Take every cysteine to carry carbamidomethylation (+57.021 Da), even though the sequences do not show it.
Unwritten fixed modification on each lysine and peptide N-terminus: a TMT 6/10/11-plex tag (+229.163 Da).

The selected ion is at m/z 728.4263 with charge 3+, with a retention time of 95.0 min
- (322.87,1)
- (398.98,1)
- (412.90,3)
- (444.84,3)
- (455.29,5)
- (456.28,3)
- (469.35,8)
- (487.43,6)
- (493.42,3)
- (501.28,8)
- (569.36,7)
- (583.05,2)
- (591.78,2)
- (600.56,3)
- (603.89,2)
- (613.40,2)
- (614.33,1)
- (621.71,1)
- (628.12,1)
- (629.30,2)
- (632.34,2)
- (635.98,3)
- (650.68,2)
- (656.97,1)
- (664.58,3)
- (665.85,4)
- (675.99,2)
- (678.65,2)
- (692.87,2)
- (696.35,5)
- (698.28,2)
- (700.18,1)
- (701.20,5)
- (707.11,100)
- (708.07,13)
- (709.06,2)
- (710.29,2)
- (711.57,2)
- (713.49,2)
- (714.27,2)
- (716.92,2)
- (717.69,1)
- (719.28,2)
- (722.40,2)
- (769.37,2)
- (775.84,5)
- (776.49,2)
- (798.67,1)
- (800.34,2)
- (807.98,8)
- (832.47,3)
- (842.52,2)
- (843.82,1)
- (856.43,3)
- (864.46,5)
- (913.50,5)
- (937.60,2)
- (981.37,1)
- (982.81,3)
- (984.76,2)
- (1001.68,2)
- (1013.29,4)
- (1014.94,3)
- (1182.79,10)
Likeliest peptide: GKPM(ox)IPTAGSAEIPLAR
ID confidence: 99%
Modifications: oxidation on M4; Elemental formula: C91[13C]8H169N23[15N]2O27S; Theoretical neutral mass: 2182.2550 Da; Share of listed intensity explained: 17%; Backbone bonds with an ion: 7 of 16; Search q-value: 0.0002; Taxon: Paratrimastix pyriformis; Measured neutral mass: 2182.257 Da; Order not fixed by the main ion series: G1-M4, P6-A8, S10-A11, P14-R17
Ions assigned:
y(5): 569.36
y(6): 698.28
y(8): 856.43
y(9): 913.50
y(12)^2: 591.78
b(4)^2: 444.84
b(8)^2: 635.98
b(9)^2: 664.58
b(12)^2: 807.98
b(13)^2: 864.46
y(12) or b(7)-NH3: 1182.79

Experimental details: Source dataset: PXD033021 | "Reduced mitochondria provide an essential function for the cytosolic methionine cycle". Taxonomy: Paratrimastix pyriformis. Experimental condition: material: cells; tmt channels: differential centrifugation subcellular fractions (LOPIT). The sample was digested using trypsin. Instrument: Orbitrap Fusion, CID. MS2 resolution: low (0.5 m/z tolerance).